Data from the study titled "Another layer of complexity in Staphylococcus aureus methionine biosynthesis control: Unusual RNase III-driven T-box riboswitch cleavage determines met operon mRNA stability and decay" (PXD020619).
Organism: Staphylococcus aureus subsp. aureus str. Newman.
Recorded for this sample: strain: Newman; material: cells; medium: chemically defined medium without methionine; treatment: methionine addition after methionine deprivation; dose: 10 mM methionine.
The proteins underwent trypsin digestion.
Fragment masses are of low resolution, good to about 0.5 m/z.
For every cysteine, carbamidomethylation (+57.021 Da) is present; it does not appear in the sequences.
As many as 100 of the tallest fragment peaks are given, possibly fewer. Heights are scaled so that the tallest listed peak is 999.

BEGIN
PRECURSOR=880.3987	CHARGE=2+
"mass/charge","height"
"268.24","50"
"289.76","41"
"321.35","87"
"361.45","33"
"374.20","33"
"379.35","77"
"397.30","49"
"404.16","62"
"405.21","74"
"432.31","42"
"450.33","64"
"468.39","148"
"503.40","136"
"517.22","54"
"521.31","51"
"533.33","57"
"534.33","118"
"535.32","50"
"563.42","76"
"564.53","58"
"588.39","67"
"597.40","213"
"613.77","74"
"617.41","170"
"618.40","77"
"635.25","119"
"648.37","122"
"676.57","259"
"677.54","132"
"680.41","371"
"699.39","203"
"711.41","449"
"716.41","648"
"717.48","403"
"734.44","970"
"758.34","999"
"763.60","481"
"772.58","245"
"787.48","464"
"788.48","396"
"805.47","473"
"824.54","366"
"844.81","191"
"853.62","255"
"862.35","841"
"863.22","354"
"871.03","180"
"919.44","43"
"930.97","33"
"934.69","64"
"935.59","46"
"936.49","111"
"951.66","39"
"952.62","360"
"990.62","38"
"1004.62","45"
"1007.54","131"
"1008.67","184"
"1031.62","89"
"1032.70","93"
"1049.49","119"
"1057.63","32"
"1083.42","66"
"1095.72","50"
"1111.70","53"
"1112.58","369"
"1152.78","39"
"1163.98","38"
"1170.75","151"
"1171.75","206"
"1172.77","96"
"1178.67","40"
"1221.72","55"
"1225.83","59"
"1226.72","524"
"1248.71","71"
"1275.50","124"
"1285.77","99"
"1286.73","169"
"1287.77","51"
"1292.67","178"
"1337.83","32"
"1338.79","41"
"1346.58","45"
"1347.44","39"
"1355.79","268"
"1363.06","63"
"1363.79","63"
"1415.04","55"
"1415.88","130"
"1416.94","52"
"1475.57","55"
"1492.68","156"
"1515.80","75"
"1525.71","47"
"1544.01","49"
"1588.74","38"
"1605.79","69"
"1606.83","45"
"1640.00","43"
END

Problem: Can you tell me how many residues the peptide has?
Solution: 14 amino acid residues.

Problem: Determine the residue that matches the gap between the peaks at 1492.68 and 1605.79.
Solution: Spacing 113.11 -> leucine or isoleucine (L/I), residue mass 113.08.

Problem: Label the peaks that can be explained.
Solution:
mz,ion
268.24,y2 +LK[+8.0142]
397.30,y3 +E
468.39,y4 +A
597.40,y5 +E
711.41,y6 +N
824.54,y7 +L
952.62,y8 +Q
1112.58,y9 +C
1226.72,y10 +N
1355.79,y11 +E
1515.80,y12 +C
758.34,y12²⁺
405.21,b3 +MLC
534.33,b4 +E
648.37,b5 +N
936.49,b7 +CQ
1049.49,b8 +L
1292.67,b10 +NE
1492.68,b12 +AE
1605.79,b13 +L
379.35,y3-H2O
450.33,y4-H2O
919.44,b7-NH3
1031.62,b8-H2O
1275.50,b10-NH3
1346.58,b11-NH3
1475.57,b12-NH3
1588.74,b13-NH3
535.32,b4 M+1
1347.44,b11-NH3 M+1
1606.83,b13 M+1

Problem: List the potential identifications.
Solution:
- MLCENCQLNEAELK[+8.0142] (secure, 99%)